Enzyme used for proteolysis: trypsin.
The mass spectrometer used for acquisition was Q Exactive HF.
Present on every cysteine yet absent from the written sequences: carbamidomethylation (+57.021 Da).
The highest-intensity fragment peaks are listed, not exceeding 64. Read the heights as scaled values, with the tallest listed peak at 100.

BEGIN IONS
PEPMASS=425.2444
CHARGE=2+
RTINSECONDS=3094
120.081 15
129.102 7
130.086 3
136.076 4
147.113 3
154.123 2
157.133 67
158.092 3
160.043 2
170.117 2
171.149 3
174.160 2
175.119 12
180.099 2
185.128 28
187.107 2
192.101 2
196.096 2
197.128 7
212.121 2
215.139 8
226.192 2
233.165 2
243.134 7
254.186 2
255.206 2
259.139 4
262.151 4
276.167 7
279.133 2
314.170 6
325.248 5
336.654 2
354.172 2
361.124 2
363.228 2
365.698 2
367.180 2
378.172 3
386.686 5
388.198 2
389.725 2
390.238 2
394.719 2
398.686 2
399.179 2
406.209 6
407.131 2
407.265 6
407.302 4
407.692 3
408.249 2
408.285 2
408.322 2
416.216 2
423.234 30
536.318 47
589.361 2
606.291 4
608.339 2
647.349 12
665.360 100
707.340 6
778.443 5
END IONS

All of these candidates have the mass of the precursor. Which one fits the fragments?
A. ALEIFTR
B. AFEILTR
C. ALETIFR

Candidate A, ALEIFTR. b and y ions that find a matching peak: 9 for A, 4 for B and 7 for C.

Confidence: 99%
Peak labels:
  175.119 y1
  276.167 y2
  423.234 y3
  536.318 y4
  665.360 y5
  778.443 y6
  389.725 y6^2+
  185.128 b2
  314.170 b3
  158.092 y1-17
  259.139 y2-17
  406.209 y3-17
  647.349 y5-18
  157.133 a2
  215.139 int. LE-28
  243.134 int. LE
  120.081 F immonium